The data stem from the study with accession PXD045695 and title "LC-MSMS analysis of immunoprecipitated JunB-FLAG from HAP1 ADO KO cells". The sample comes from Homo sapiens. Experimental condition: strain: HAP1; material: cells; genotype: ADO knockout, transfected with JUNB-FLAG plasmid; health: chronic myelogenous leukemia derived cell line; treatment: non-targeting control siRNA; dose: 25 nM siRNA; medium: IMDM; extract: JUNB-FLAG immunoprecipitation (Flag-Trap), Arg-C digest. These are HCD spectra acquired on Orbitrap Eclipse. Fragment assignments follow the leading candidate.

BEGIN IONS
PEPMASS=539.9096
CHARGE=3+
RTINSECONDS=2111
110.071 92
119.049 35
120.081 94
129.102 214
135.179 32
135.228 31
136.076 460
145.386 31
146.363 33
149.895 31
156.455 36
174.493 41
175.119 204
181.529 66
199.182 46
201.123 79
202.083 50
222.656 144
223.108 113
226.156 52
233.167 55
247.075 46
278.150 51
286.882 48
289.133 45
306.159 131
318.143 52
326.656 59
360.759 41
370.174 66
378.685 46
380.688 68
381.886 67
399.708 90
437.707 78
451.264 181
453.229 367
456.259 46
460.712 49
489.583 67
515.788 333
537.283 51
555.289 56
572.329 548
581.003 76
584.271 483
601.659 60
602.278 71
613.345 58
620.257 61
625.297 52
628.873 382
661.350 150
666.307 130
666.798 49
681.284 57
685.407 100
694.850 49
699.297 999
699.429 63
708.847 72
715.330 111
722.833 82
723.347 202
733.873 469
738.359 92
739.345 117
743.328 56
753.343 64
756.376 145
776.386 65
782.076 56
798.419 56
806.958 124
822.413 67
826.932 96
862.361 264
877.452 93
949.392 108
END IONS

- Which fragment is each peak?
  175.12: y1
306.16: y2
453.23: y3
584.27: y4
699.30: y5
862.36: y6
949.39: y7
555.29: b5
278.15: b5 2+
378.69: b7 2+
289.13: y2-NH3
681.28: y5-H2O
743.33: y12-H2O 2+
537.28: b5-H2O
326.66: b6-NH3 2+
738.36: b7-H2O
739.35: b7-NH3
370.17: b7-NH3 2+
202.08: SN internal
226.16: PK internal
247.08: DM internal
120.08: immonium F
136.08: immonium Y

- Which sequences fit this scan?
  {"NPKQSNSYDMFMR": "99%"}

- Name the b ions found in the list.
  b5 and b7.

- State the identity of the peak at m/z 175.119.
  Ion: y1. m/z: 175.119. Corresponds to the last residue (R), charge 1+.

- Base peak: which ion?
  For m/z 699.297, the assignment is y5: the last 5 residues (DMFMR), charge 1+.